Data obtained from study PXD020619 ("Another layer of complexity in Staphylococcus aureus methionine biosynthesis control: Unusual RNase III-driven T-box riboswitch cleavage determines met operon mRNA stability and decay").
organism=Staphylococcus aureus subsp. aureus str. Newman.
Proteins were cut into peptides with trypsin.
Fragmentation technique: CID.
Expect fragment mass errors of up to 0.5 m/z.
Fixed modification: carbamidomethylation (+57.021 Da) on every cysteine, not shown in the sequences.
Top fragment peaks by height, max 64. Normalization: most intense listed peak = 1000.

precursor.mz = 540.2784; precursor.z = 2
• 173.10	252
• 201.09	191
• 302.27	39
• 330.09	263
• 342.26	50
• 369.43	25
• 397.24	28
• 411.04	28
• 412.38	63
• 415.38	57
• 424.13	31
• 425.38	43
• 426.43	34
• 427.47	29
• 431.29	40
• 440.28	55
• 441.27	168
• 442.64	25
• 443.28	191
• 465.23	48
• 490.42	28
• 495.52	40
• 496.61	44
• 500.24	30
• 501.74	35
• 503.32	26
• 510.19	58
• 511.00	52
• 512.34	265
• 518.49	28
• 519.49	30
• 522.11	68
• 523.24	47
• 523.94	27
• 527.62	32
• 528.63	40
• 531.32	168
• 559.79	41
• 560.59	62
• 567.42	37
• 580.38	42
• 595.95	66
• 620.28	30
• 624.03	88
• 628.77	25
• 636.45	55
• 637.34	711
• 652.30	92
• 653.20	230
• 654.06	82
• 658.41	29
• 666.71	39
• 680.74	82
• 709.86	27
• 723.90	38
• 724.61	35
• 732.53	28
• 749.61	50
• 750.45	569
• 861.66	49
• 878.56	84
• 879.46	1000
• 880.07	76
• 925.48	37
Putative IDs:
1) SLELGDYFK[Label:13C(6)15N(2)] | 0.99
Error: -0.4 ppm; Explained intensity: 56%; Bonds covered: 6 of 8; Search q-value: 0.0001; Taxon: Staphylococcus aureus; Order not shown by the fragments: S1-L2, Y7-F8
Fragment assignments:
- 173.10: a2
- 201.09: b2
- 330.09: b3
- 440.28: y7++
- 443.28: b4
- 465.23: y3
- 500.24: b5
- 531.32: prec-H2O++
- 580.38: y4
- 620.28: y5-NH3
- 637.34: y5
- 750.45: y6
- 879.46: y7
- 925.48: b8